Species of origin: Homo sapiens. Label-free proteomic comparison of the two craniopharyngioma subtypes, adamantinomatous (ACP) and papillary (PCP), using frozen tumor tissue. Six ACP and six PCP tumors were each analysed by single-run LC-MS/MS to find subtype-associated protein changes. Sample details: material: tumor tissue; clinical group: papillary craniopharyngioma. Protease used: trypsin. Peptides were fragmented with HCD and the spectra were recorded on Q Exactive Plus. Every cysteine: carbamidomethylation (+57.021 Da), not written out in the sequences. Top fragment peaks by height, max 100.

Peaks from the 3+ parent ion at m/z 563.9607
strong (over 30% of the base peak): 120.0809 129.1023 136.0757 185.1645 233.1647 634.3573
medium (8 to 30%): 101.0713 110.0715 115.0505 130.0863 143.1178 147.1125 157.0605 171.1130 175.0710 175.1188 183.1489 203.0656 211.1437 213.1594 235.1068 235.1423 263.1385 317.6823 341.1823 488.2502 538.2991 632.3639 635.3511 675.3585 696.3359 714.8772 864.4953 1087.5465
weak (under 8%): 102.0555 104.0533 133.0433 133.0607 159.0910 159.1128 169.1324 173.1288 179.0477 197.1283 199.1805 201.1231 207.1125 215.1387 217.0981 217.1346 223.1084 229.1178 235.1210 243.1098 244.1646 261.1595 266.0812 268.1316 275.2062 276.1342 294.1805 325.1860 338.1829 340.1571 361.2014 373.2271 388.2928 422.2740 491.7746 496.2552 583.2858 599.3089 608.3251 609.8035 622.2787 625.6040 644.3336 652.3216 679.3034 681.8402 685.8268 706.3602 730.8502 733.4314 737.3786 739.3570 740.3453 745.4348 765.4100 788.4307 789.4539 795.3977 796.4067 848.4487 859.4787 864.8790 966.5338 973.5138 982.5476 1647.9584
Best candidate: VLDFQNNAIHYISR (prob. 99%)
PTMs: none
Chemical formula: C76H116N22O22
Monoisotopic mass: 1688.8635 Da
Matched intensity: 38%
Precursor neutral mass: 1688.860 Da
Residues the ladder does not order: V1-L2, Y11-I12
Peak labels: 120.0809 -> immonium F, 136.0757 -> immonium Y, 185.1645 -> a2, 110.0715 -> immonium H, 675.3585 -> y5, 175.1188 -> y1, 714.8772 -> b12(2+), 101.0713 -> immonium Q, 213.1594 -> b2, 538.2991 -> y4, 1087.5465 -> y9, 973.5138 -> y8, 739.3570 -> y12(2+), 788.4307 -> y6, 599.3089 -> y10-H2O(2+), 681.8402 -> y11(2+), 338.1829 -> y5(2+), 730.8502 -> y12-NH3(2+), 706.3602 -> b12-NH3(2+), 608.3251 -> y10(2+), 859.4787 -> y7